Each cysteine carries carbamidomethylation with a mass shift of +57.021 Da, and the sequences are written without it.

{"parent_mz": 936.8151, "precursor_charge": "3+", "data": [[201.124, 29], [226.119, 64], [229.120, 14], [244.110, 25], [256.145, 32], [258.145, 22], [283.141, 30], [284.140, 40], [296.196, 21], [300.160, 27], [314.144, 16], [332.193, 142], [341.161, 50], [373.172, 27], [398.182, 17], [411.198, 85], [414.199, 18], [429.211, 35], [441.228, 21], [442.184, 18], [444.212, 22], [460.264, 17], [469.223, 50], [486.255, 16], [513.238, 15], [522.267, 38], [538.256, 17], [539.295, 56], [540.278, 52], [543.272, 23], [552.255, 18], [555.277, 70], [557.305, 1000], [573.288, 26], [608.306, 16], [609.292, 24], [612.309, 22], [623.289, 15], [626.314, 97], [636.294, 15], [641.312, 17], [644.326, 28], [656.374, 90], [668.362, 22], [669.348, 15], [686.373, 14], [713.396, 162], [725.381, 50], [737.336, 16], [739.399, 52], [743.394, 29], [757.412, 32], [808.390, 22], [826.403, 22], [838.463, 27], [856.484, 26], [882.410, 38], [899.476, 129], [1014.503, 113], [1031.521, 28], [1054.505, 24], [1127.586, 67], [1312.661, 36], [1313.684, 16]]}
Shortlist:
#1 LSLGSDLAVTAGPWGAGGALDWGVPQGQK 0.90
Modified residues: none
Calculated monoisotopic mass: 2807.4242 Da
Precursor mass error: -0.3 ppm
Explained intensity: 76%
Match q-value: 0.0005
Source protein: Ysc84 actin-binding domain-containing protein (SMACR_08560, A0A8S9A4L9)
Peak annotations: 201.12: b2, 226.12: PQ internal, 229.12: DL internal, 244.11: WG internal, 256.15: PW-CO internal, 258.15: y2-NH3, 283.14: PQG internal, 284.14: PW internal, 296.20: b3-H2O, 314.14: QGQ internal, 332.19: y3, 341.16: GPW internal, 373.17: LGSD internal, 398.18: GPWG internal, 411.20: PQGQ internal, 469.22: PWGAG internal, 540.28: y5-NH3, 555.28: b6-H2O, 557.31: y5, 573.29: b6, 656.37: y6, 668.36: b7-H2O, 686.37: b7, 713.40: y7, 739.40: b8-H2O, 757.41: b8, 838.46: b9-H2O, 856.48: b9, 899.48: y8, 1014.50: y9, 1127.59: y10, 1312.66: y13

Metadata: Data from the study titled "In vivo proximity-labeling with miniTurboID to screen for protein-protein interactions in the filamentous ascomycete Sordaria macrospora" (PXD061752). This sample is of Sordaria macrospora origin. The digestion used trypsin. The instrument was Q Exactive HF. Multiply charged fragments may be listed at their singly charged m/z, since the data were charge-deconvoluted.